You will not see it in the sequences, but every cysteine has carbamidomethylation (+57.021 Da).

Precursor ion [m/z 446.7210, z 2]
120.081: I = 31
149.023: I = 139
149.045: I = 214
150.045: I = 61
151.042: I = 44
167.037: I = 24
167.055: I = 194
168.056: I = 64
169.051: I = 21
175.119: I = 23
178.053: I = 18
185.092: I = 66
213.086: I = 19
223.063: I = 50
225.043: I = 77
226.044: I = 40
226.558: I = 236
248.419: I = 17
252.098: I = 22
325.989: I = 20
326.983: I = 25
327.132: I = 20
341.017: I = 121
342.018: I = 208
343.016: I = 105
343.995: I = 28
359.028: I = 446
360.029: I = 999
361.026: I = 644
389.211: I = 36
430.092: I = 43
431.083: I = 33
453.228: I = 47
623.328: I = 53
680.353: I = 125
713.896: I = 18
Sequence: DPGGLFMR
Confidence: 90%
PTMs: none
Formula: C39H61N11O11S
Monoisotopic mass: 891.4273 Da
Share of listed intensity explained: 10%
Cleavages seen: 6 of 7
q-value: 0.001
Source protein: Polyamine aminopropyltransferase (speE, A0A7V4KDA7)
Location: 21-28
Observed mass: 891.427 Da
Stretches of unproven order: F6-M7
Identified fragments: 680.353 y6, 185.092 a2, 623.328 y5, 453.228 y3, 389.211 y7^2, 120.081 F immonium, 175.119 y1, 252.098 b3-H2O, 327.132 b4, 213.086 b2

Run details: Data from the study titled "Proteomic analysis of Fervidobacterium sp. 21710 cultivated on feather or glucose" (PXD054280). The sample: organism: Fervidobacterium sp; strain: DSM 21710; genome: CP126500. Enzyme: trypsin. Recorded on Orbitrap Exploris 480.